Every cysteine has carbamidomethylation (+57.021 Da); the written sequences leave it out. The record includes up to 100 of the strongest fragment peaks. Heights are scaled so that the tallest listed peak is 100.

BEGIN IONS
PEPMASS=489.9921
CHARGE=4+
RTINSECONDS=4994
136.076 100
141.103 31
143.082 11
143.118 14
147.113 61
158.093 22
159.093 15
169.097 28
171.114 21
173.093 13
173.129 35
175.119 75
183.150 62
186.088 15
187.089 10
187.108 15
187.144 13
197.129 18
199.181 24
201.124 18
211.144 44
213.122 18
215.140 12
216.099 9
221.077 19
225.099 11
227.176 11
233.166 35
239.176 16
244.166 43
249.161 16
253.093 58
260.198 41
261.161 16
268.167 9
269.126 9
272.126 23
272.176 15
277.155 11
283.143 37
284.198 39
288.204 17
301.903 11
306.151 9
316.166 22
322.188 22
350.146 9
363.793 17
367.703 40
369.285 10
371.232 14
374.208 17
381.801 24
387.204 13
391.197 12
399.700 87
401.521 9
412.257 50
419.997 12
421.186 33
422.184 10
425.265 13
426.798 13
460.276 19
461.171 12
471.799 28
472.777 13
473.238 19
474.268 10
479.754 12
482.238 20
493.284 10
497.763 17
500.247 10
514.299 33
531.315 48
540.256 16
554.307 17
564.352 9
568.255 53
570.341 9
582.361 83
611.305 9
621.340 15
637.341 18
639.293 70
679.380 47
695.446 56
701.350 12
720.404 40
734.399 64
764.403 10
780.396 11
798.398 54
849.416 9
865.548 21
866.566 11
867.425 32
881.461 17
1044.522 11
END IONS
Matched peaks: 136.08: immonium Y, 158.09: y1-NH3, 175.12: y1, 225.10: a2, 253.09: b2, 316.17: int. PAF, 350.15: b3, 367.70: y6-CH4SO 2+, 374.21: int. PLY, 387.20: int. PAFA, 399.70: y6 2+, 421.19: b4, 425.27: y3, 473.24: y7 2+, 540.26: a5, 554.31: y4, 568.26: b5, 611.31: y9 2+, 637.34: y5-CH4SO, 639.29: b6, 701.35: y5, 734.40: y6-CH4SO, 780.40: y6-H2O, 798.40: y6, 849.42: b8
Possible sequences:
1) DHPAFAPLYFPM(+15.99)ELHR - 98%
Molecular formula: C92H129N23O23S
Explained intensity: 34%
Bond coverage: 13 of 15
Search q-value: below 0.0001
From protein: Heme oxygenase 2 (HMOX2, P30519)
Residues: 90-105
Species: Homo sapiens
Stretches of unproven order: D1-H2, L14-H15
Likely also present: LGLLGLPAPK, charge 2, m/z 489.82; its peaks: 147.11: y1, 171.11: b2, 244.17: y2, 284.20: b3, 412.26: y4, 582.36: y6, 695.45: y7

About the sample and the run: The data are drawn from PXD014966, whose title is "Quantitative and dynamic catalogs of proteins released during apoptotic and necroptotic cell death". In terms of species, the sample is from Homo sapiens. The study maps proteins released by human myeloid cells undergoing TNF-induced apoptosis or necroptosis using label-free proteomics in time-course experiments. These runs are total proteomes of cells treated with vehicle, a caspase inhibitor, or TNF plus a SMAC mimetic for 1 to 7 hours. Digestion enzyme: trypsin. The fragmentation method was HCD.